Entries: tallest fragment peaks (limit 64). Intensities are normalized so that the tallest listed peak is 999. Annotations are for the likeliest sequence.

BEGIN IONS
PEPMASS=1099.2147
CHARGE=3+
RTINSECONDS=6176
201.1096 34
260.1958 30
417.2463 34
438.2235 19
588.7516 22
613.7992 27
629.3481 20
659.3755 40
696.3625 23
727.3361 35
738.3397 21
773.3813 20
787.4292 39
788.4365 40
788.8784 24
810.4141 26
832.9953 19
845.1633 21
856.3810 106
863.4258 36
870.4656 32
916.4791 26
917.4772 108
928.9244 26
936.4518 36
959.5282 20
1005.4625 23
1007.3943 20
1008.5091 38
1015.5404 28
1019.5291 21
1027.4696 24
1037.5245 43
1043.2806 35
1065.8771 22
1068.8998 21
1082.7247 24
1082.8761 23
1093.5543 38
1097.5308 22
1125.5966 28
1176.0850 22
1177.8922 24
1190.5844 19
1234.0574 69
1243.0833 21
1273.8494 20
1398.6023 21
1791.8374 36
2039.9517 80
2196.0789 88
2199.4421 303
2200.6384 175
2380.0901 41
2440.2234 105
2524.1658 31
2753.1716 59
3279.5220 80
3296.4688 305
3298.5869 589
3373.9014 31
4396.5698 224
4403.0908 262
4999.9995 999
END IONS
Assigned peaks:
y3 417.25
y5 659.38
y6 787.43
y7 916.48
y8 1015.54
y15²⁺ 917.48
y18 2196.08
y20 2440.22
b6 727.34
b7 856.38
b15 1791.84
b17 2039.95
y9-H2O 1125.60
precursor-NH3³⁺ 1093.55
y6 iso1 788.44
Call: TNPLDWEPFFSQLDTFTLQVEQIEEIR, probability 90%
Calculated mass: 3294.6085 Da
Share of listed intensity explained: 17%
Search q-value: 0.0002

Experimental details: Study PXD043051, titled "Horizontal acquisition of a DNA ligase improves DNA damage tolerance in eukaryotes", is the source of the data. The analysed material came from Adineta vaga. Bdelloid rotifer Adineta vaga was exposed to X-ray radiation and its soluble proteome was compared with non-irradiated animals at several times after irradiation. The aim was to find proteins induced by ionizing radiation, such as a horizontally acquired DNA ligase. Experimental condition: material: whole animal soluble protein extract. Peptides were produced with trypsin as the protease. Instrument: timsTOF Pro.